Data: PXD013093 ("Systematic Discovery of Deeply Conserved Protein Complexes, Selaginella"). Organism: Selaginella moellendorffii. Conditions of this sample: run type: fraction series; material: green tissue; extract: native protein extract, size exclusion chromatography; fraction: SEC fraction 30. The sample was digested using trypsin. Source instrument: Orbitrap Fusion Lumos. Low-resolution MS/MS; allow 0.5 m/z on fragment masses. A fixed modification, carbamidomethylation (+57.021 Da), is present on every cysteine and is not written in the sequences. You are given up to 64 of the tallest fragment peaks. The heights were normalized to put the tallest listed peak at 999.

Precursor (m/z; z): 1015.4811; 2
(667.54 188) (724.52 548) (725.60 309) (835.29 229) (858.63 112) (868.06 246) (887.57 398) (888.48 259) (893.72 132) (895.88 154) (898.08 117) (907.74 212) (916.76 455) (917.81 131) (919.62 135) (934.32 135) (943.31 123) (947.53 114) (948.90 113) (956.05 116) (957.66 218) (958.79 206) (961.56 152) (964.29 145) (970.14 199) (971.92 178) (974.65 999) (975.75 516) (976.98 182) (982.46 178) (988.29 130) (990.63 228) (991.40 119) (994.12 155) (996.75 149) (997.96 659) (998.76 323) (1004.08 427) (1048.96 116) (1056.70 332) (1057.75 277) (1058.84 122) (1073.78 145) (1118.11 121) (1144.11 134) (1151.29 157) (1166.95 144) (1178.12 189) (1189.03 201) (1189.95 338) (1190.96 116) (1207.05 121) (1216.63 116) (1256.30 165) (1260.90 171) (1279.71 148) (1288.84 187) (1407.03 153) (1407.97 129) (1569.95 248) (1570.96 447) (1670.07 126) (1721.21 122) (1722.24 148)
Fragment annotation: 667.54: y6 | 724.52: y7 | 887.57: y8 | 974.65: y9 | 1073.78: y10 | 1569.95: y13 | 835.29: y14 2+ | 916.76: y15 2+ | 957.66: b7 | 1056.70: b8 | 1288.84: b10-H2O | 725.60: y7 isotope | 888.48: y8 isotope | 975.75: y9 isotope | 1057.75: b8 isotope
Proposed sequence: VVYVYW[Dioxidation]DVSYGGTAQYK - 90%
Precursor mass error: +0.4 ppm; Matched intensity: 38%; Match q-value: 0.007; Protein: Uncharacterized protein (SELMODRAFT_444171, D8S7J3); Position in protein: 132-148; Organism: Selaginella moellendorffii